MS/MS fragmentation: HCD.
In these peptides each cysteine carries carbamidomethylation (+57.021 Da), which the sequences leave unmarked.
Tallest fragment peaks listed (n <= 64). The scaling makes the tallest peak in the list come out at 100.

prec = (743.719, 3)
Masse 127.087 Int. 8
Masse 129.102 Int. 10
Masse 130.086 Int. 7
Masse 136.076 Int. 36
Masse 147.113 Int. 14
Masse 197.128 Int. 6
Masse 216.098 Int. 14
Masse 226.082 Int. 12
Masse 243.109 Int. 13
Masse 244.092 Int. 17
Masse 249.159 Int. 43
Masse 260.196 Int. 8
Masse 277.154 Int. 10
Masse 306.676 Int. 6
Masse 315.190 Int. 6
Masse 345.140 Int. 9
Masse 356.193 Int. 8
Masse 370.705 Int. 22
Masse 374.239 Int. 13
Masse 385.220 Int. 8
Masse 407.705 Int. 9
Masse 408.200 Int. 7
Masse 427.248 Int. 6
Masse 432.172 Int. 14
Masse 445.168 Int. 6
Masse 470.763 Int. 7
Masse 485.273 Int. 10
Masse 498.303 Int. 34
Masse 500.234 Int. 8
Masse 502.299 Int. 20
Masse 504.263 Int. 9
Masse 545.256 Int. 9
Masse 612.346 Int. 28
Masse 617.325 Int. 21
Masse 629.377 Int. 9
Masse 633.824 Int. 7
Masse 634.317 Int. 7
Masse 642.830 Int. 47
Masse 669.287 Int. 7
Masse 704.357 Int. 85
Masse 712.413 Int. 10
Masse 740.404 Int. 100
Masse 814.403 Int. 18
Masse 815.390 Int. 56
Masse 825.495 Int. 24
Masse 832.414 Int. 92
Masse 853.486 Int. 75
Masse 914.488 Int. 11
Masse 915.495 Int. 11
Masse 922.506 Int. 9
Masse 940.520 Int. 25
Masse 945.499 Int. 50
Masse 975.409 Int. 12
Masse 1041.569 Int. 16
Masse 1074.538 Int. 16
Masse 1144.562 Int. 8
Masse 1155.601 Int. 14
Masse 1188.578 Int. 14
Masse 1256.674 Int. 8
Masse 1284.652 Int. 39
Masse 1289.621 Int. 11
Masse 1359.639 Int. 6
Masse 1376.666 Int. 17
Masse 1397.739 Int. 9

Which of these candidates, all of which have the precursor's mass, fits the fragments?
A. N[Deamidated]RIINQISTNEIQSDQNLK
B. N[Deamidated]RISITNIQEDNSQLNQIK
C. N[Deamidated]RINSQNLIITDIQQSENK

A

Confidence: secure
Peak identities:
y1-H2O: 129.10
y1-NH3: 130.09
y1: 147.11
int(TN): 216.10
int(NE-H2O): 226.08
int(NQ): 243.11
int(NE): 244.09
y2: 260.20
b5²⁺: 306.68
int(TNE): 345.14
int(INQ): 356.19
b6²⁺: 370.71
y3: 374.24
b3: 385.22
y7-H2O²⁺: 407.71
y7-NH3²⁺: 408.20
b7²⁺: 427.25
int(STNE): 432.17
int(SDQN): 445.17
b8²⁺: 470.76
y4-NH3: 485.27
b4: 498.30
y4: 502.30
b5: 612.35
y5: 617.33
b11-H2O²⁺: 633.82
b11-NH3²⁺: 634.32
b11²⁺: 642.83
y6: 704.36
a6: 712.41
b6: 740.40
y7-H2O: 814.40
y7-NH3: 815.39
a7: 825.50
y7: 832.41
b7: 853.49
b8-H2O: 922.51
b8: 940.52
y8: 945.50
b9: 1041.57
y9: 1074.54
b10: 1155.60
y10: 1188.58
b11: 1284.65
y11: 1289.62
y12-NH3: 1359.64
y12: 1376.67
b12: 1397.74